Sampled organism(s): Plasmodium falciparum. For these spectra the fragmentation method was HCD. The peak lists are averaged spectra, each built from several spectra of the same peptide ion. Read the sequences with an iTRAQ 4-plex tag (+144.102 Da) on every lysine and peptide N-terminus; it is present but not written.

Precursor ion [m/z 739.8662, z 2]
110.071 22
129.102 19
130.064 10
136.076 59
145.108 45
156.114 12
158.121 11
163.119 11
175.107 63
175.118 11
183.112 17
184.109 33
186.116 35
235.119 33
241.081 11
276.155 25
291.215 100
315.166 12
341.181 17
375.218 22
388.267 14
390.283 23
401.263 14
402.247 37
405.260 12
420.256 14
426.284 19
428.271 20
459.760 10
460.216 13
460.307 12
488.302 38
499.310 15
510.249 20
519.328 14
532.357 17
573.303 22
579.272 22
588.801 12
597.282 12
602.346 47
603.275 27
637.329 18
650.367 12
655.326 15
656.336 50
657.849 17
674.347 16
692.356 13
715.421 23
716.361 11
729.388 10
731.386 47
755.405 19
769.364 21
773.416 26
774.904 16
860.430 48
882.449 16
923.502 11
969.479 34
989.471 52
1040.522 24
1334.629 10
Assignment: MYASLNSVMYR (near certain)
Modified residues: only the fixed ones
Cleavages seen: 6 of 10
Residues whose order the peaks leave open: M1-Y2, S7-Y10
Fragment matches: 175.118 (y1) | 655.326 (y5) | 769.364 (y6) | 882.449 (y7) | 969.479 (y8) | 1040.522 (y9) | 510.249 (b3) | 597.282 (b4) | 579.272 (b4-H2O) | 692.356 (b5-H2O) | 136.076 (Imm-Y) | 145.108 (intact tag)